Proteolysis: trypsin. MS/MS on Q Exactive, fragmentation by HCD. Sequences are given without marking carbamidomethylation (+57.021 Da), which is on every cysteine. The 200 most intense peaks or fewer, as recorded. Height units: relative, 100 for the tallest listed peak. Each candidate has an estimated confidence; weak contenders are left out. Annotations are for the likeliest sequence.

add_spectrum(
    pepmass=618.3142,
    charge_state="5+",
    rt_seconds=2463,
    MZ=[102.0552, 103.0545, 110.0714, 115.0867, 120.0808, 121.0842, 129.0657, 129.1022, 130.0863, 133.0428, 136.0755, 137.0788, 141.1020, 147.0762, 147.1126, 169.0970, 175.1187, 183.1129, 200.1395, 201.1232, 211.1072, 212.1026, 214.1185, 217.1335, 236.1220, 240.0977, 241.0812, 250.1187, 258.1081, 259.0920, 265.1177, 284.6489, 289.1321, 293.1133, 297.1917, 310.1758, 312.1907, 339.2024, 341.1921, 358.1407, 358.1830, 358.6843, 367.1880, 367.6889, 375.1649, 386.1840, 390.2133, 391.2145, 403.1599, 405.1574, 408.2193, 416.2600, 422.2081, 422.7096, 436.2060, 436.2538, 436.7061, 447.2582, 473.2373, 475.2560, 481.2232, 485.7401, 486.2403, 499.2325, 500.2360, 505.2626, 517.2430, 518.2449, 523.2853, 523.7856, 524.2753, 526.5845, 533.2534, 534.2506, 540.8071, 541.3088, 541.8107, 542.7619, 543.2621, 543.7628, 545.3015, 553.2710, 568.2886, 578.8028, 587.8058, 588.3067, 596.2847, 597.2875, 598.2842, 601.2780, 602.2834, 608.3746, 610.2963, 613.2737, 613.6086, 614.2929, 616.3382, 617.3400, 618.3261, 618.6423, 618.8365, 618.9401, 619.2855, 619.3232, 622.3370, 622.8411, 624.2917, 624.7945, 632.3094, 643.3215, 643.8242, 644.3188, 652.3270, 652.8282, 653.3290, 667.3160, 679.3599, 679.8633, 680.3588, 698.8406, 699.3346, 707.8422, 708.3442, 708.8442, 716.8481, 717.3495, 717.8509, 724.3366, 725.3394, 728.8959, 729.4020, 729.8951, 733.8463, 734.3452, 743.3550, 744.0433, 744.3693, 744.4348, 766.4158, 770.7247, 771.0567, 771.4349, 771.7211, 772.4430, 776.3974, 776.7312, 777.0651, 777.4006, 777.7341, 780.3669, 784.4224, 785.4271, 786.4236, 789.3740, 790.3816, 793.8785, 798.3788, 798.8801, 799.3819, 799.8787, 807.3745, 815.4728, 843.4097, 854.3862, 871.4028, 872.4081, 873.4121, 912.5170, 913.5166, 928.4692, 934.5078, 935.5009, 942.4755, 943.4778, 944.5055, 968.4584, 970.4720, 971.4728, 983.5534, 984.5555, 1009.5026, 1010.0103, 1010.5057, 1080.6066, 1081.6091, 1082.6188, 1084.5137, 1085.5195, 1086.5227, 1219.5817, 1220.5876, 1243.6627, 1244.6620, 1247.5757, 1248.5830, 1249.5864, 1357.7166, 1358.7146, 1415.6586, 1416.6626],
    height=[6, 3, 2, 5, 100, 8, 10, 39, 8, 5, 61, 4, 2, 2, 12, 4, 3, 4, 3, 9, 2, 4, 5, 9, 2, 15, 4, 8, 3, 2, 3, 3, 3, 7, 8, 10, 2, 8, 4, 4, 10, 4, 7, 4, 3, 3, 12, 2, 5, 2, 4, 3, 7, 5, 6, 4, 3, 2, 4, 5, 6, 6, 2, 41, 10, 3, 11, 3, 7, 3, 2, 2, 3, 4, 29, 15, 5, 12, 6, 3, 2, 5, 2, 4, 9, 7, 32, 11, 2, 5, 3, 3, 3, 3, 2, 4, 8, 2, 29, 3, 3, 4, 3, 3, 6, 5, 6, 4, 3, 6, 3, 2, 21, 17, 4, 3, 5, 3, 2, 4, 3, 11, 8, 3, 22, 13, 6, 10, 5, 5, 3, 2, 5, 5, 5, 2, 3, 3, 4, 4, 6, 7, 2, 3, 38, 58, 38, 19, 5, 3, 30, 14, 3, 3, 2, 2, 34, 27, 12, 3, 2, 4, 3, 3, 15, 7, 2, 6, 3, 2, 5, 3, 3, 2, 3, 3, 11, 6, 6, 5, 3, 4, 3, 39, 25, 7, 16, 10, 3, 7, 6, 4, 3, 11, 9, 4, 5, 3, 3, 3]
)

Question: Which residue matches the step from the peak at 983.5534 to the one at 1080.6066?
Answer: The peaks are 97.0532 apart, matching proline (P) with residue mass 97.0528.

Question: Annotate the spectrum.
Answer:
m/z 147.1126: y(1) +K
m/z 310.1758: y(2) +Y
m/z 473.2373: y(3) +Y
m/z 784.4224: y(6) +PTL
m/z 912.5170: y(7) +K
m/z 983.5534: y(8) +A
m/z 1080.6066: y(9) +P
m/z 540.8071: y(9)++
m/z 1243.6627: y(10) +Y
m/z 622.3370: y(10)++
m/z 1357.7166: y(11) +N
m/z 679.3599: y(11)++
m/z 728.8959: y(12)++ +V
m/z 744.0433: y(19)+++
m/z 776.3974: y(20)+++ +P
m/z 517.2430: b(4)
m/z 614.2929: b(5) +P
m/z 129.1022: y(1)-H2O
m/z 130.0863: y(1)-NH3
m/z 147.0762: y(2)-NH3++
m/z 766.4158: y(6)-H2O
m/z 211.1072: b(2)-H2O
m/z 339.2024: b(3)-H2O
m/z 499.2325: b(4)-H2O
m/z 250.1187: b(4)-H2O++
m/z 596.2847: b(5)-H2O
m/z 743.3550: b(6)-H2O
m/z 1084.5137: b(9)-NH3
m/z 542.7619: b(9)-NH3++
m/z 733.8463: b(13)-H2O++
m/z 807.3745: b(14)-H2O++
m/z 102.0552: a(1)
m/z 201.1232: a(2)
m/z 141.1020: int. PA-CO
m/z 169.0970: int. PA
m/z 200.1395: int. AK
m/z 214.1185: int. VN
m/z 289.1321: int. KC
m/z 297.1917: int. PAK
m/z 312.1907: int. PTL
m/z 341.1921: int. PSR
m/z 375.1649: int. NYP
m/z 386.1840: int. KCP
m/z 405.1574: int. CPF
m/z 475.2560: int. PTLY
m/z 533.2534: int. KCPF
m/z 553.2710: int. PSRPD
m/z 608.3746: int. PAKPTL
m/z 667.3160: int. PSRPDN
m/z 120.0808: F immonium
m/z 133.0428: C(cam) immonium
m/z 136.0755: Y immonium
m/z 121.0842: F immonium iso1
m/z 137.0788: Y immonium iso1
m/z 500.2360: b(4)-H2O iso1
m/z 518.2449: b(4) iso1
m/z 541.3088: y(9)++ iso1
m/z 541.8107: y(9)++ iso2
m/z 543.2621: b(9)-NH3++ iso1
m/z 543.7628: b(9)-NH3++ iso2
m/z 597.2875: b(5)-H2O iso1
m/z 622.8411: y(10)++ iso1
m/z 679.8633: y(11)++ iso1
m/z 680.3588: y(11)++ iso2
m/z 729.4020: y(12)++ iso1
m/z 734.3452: b(13)-H2O++ iso1
m/z 776.7312: y(20)+++ iso1
m/z 777.0651: y(20)+++ iso2
m/z 777.4006: y(20)+++ iso3
m/z 785.4271: y(6) iso1
m/z 786.4236: y(6) iso2
m/z 913.5166: y(7) iso1
m/z 984.5555: y(8) iso1
m/z 1081.6091: y(9) iso1
m/z 1082.6188: y(9) iso2
m/z 1085.5195: b(9)-NH3 iso1
m/z 1086.5227: b(9)-NH3 iso2
m/z 1244.6620: y(10) iso1
m/z 1358.7146: y(11) iso1

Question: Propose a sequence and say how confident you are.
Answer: EVKCPFPSRPDNGFVNYPAKPTLYYK (0.99)
Likely co-fragmented peptide: EQYEEETEAKAELQR, charge 3, m/z 618.29; its peaks: y(1) 175.1187, b(2) 258.1081, y(3) 416.2600, y(4) 545.3015, y(5) 616.3382, y(6) 744.4348, y(7) 815.4728